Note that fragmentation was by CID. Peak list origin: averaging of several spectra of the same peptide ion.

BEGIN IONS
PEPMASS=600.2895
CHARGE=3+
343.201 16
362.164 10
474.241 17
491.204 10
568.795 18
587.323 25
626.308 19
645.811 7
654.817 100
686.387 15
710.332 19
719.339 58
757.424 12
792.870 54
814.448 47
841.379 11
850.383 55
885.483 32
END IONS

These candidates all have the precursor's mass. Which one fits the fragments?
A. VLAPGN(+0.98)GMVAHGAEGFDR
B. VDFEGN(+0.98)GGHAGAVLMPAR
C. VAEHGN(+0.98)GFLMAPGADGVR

B, namely VDFEGN(+0.98)GGHAGAVLMPAR. For the b and y ions, the match counts are 1 for A, 15 for B and 1 for C.

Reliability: near certain
Fragment annotation: 343.20 = y_3+, 362.16 = b_3+, 474.24 = y_4+, 491.20 = b_4+, 568.80 = y_12++, 587.32 = y_5+, 626.31 = y_13++, 654.82 = y_14++, 686.39 = y_6+, 710.33 = y_15-H2O++, 719.34 = y_15++, 757.42 = y_7+, 792.87 = y_16++, 814.45 = y_8+, 841.38 = y_17-H2O++, 850.38 = y_17++, 885.48 = y_9+